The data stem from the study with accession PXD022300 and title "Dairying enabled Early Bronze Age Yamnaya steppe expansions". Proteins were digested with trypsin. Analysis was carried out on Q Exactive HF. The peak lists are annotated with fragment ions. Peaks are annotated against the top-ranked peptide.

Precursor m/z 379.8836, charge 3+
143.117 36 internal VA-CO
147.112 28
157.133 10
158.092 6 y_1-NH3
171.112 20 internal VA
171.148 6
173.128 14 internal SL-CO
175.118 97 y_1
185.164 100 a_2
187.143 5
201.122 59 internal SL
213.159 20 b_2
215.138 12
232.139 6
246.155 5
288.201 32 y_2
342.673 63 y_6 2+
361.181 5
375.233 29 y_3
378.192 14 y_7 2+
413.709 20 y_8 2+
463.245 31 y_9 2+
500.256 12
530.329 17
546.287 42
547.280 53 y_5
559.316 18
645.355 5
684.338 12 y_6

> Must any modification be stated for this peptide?
Yes, record deamidation on N8.

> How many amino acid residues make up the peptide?
Length: 11 residues.

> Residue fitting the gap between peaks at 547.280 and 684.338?
It works out to 137.058, which fits histidine (H) (residue mass 137.059).

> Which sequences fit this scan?
VLVAAHGN[Deamidated]SLR
Est. probability: 95%

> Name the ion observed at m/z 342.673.
The peak at m/z 342.673 comes from y_6 2+, that is, the last 6 residues (HGNSLR), charge 2+.